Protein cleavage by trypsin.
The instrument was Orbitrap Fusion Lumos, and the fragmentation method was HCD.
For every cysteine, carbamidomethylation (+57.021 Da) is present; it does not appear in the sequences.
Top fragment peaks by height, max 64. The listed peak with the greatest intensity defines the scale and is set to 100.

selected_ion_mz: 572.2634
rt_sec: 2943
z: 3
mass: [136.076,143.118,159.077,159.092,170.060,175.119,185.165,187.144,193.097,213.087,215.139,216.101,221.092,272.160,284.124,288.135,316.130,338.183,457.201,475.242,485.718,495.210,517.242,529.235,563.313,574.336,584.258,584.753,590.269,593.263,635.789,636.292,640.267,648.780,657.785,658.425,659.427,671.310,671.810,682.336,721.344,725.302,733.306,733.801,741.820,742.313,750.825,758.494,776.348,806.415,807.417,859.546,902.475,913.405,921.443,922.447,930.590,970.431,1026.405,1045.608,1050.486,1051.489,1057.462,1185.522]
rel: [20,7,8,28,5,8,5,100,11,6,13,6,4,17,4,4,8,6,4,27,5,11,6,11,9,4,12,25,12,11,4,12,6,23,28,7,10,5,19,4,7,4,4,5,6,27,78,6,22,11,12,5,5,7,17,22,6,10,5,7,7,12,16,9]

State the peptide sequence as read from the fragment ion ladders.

The neutral mass is 1713.768 Da for the 3+ precursor at m/z 572.2634.

y series, read from the C-terminus, beginning at water plus a proton (19.018):
y1 175.119: +156.101 = R
y2 338.183: +163.064 = Y
y3 475.242: +137.059 = H
y4 590.269: +115.027 = D
y5 776.348: +186.079 = W
y6 913.405: +137.057 = H
y7 970.431: +57.026 = G
y8 1057.462: +87.031 = S
y9 1185.522: +128.060 = Q
Last y -> MH+ (whole peptide): 529.25 = a gap, not read here

Reading, N- to C-terminus: (529.25 Da)QSGHWDHYR (unresolved stretches are given as masses).

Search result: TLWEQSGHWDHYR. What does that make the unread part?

529.25 = TLWE (calculated 529.254)
The peptide's calculated mass is 1713.765 Da.

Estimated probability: 0.99
Annotated peaks:
ion	m/z
a(2)	187.144
y(11)^2	750.825
y(10)^2	657.785
Imm-W	159.092
y(3)	475.242
y(11)-17^2	742.313
y(9)-17^2	584.753
y(10)-18^2	648.780
y(5)	776.348
Imm-Y	136.076
y(8)	1057.462
b(2)	215.139
y(9)-18^2	584.258
y(4)	590.269
y(9)^2	593.263
y(8)^2	529.235
y(7)	970.431
y(9)	1185.522
y(1)	175.119
int. WE	316.130
y(6)	913.405
y(2)	338.183
y(11)-18^2	741.820
y(7)^2	485.718
int. WE-28	288.135
Likely interfering peptide: TGLVAGYEDGSFRPDK [z=3] - b(2) 159.077, b(3) 272.160, y(7) 806.415, y(8) 921.443, y(9) 1050.486